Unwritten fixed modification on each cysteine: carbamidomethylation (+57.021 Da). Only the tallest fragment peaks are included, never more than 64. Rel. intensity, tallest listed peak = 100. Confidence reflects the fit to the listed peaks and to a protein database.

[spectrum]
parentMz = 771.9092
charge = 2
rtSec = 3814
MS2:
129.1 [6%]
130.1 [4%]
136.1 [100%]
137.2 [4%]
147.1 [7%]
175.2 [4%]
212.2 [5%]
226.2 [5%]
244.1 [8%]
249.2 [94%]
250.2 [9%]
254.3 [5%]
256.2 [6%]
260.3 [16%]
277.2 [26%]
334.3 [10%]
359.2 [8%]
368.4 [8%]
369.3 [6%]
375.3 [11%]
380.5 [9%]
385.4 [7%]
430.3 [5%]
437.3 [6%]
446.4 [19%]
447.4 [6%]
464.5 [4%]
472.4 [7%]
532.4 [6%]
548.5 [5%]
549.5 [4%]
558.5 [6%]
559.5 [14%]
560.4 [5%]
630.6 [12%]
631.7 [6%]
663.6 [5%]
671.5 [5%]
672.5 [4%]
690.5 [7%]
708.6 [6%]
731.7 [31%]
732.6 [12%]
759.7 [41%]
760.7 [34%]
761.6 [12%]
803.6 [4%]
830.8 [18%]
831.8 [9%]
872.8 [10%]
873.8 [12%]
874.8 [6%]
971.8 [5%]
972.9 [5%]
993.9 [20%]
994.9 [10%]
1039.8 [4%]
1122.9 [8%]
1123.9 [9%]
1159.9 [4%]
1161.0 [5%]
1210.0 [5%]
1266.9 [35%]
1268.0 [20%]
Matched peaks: 147.1: y1 +K | 260.3: y2 +L | 375.3: y3 +N(deam) | 446.4: y4 +A | 559.5: y5 +I | 630.6: y6 +A | 731.7: y7 +T | 830.8: y8 +V | 993.9: y9 +Y | 1122.9: y10 +E | 1266.9: y12 +GS | 690.5: y13(2+) +L | 277.2: b2 +YL | 334.3: b3 +G | 532.4: b5-H2O | 249.2: a2 | 447.4: y4 13C | 560.4: y5 13C | 631.7: y6 13C | 732.6: y7 13C | 831.8: y8 13C | 994.9: y9 13C | 1268.0: y12 13C
Peptide call: YLGSEYVTAIAN(deam)LK
Certainty: 99%
Chemical formula: C71H111N15O23
Theoretical neutral mass: 1541.7977 Da
Mass error: +4.0 ppm
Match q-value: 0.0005

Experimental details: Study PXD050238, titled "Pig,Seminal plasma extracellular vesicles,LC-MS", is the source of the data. The origin of the sample is Sus scrofa domesticus. The digesting enzyme was trypsin. Fragment spectra were generated by HCD and measured on Orbitrap Fusion. Fragment tolerance: 0.5 m/z.